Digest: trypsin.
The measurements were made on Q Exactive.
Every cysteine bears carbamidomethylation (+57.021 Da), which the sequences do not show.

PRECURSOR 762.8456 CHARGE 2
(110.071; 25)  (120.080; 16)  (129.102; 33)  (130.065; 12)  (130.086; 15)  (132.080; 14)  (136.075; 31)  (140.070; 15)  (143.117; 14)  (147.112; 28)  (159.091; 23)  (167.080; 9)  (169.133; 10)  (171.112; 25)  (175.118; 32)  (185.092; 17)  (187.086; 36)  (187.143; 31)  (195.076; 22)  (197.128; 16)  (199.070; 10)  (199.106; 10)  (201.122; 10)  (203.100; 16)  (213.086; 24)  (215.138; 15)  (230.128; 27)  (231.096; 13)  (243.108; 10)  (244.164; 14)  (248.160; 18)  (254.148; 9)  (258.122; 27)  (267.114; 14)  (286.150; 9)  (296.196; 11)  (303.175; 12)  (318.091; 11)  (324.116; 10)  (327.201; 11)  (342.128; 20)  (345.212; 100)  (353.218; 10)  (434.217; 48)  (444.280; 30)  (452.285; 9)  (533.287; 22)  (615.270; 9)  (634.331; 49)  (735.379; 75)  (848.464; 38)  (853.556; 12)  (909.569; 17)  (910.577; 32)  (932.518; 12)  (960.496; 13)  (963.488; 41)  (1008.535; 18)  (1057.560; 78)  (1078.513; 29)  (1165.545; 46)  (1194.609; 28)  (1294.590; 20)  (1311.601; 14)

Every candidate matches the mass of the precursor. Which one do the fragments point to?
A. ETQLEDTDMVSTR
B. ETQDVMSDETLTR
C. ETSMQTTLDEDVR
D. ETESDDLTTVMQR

The peptide is ETESDDLTTVMQR (D). In terms of matched b and y ions, the counts are 3 for A, 3 for B, 3 for C and 12 for D.

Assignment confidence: confident
Matched peaks:
mz,ion
175.118,y1
203.100,a2
213.086,b2-H2O
231.096,b2
286.150,y2-NH3
303.175,y2
318.091,internal-SDD
342.128,b3-H2O
434.217,y3
533.287,y4
634.331,y5
735.379,y6
848.464,y7
963.488,y8
1078.513,y9
1165.545,y10
1294.590,y11